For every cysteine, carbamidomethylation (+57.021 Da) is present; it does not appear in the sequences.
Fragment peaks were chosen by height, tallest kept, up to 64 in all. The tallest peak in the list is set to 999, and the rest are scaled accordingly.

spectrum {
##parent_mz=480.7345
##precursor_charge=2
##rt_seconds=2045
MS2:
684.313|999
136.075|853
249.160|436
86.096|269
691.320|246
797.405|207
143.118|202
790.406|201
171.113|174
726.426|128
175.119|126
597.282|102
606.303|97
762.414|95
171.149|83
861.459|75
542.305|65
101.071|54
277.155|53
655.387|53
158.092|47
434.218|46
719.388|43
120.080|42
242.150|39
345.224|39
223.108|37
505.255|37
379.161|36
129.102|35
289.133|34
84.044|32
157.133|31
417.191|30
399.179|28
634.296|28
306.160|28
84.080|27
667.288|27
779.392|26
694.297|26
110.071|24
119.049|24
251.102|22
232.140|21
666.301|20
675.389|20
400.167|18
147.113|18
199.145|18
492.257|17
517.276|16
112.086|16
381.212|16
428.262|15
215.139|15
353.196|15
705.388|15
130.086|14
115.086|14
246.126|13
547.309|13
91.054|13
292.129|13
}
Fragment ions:
| m/z | ion |
|---|---|
| 175.119 | y(1) +R |
| 306.160 | y(2) +M |
| 434.218 | y(3) +Q |
| 597.282 | y(4) +Y |
| 684.313 | y(5) +S |
| 797.405 | y(6) +L |
| 277.155 | b(2) +YL |
| 158.092 | y(1)-NH3 |
| 289.133 | y(2)-NH3 |
| 417.191 | y(3)-NH3 |
| 666.301 | y(5)-H2O |
| 667.288 | y(5)-NH3 |
| 779.392 | y(6)-H2O |
| 249.160 | a(2) |
| 223.108 | SY-CO internal |
| 251.102 | SY internal |
| 292.129 | YQ internal |
| 379.161 | SYQ internal |
| 84.044 | immonium Q-NH3 |
| 86.096 | immonium L/I |
| 101.071 | immonium Q |
| 112.086 | immonium R-NH3 |
| 136.075 | immonium Y |
Top candidate: YLSYQMR
Conf.: 0.99
Modified residues: none | Monoisotopic mass: 959.4535 Da | Bond coverage: 6 of 6 | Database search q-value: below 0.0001 | Organism: Toxoplasma gondii | Measured neutral mass: 959.454 Da | Residues whose order the peaks leave open: none

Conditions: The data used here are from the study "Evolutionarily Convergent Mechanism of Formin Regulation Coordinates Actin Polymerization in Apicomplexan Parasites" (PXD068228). The origin of the sample is Toxoplasma gondii ME49. Conditions of this sample: strain: ME49; extract: in-gel tryptic digest. For digestion, trypsin was used. These spectra were measured on Orbitrap Eclipse.